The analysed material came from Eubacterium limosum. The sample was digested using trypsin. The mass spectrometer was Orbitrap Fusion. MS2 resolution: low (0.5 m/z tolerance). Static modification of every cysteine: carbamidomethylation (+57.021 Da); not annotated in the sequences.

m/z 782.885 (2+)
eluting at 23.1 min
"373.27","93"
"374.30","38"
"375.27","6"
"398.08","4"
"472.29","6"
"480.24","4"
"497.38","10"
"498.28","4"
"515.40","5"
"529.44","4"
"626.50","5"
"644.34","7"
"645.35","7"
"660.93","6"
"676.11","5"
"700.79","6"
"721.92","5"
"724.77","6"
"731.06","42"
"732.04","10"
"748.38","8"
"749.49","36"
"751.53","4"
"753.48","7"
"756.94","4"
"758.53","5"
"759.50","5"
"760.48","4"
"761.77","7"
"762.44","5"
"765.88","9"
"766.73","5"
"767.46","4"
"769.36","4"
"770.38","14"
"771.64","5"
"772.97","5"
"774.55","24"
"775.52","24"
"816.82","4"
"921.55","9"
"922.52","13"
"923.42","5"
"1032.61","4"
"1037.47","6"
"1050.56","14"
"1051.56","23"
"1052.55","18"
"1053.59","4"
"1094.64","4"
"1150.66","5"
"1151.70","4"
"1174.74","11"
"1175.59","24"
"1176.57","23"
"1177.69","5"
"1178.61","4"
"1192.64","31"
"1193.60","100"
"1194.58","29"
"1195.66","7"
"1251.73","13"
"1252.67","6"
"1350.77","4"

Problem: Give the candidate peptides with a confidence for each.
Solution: SQVTVEYNDGVPTR (98%)

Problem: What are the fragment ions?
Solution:
- y3, 373.27
- y4, 472.29
- y5, 529.44
- y7, 758.53
- y9, 1050.56
- b5, 515.40
- b11, 1192.64
- y9-H2O, 1032.61
- b5-H2O, 497.38
- b11-H2O, 1174.74
- b11-NH3, 1175.59
- y8 or b8, 921.55